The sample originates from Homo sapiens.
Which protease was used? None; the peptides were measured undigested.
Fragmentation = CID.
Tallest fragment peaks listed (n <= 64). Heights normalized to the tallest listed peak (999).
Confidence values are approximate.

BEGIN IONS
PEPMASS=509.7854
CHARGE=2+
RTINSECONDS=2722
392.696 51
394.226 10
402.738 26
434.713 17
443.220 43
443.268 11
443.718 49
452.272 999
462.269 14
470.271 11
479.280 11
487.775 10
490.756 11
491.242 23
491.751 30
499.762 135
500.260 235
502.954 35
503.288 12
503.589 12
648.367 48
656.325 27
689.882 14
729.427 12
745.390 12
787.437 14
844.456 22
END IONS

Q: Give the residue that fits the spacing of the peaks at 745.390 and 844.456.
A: The difference is 99.066, which corresponds to valine (V), residue mass 99.068.

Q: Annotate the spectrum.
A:
452.272 → y_8++
648.367 → y_6+
402.738 → y_7++
844.456 → b_8+
787.437 → y_7-NH3+
462.269 → y_4+
745.390 → b_7+
443.268 → y_8-H2O++
394.226 → y_7-NH3++

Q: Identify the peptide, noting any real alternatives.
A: DVRSVTSVR
Match confidence: confident

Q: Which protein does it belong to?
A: Ribosome biogenesis protein SLX9 homolog (SLX9, Q9NSI2), residues 70 to 78.

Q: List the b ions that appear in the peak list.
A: b7 and b8.

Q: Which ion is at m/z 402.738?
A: Ion: y_7++. m/z: 402.738. Corresponds to the last 7 residues (RSVTSVR), charge 2+.

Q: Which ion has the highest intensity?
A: The ion y_8++ accounts for m/z 452.272: the last 8 residues (VRSVTSVR), charge 2+.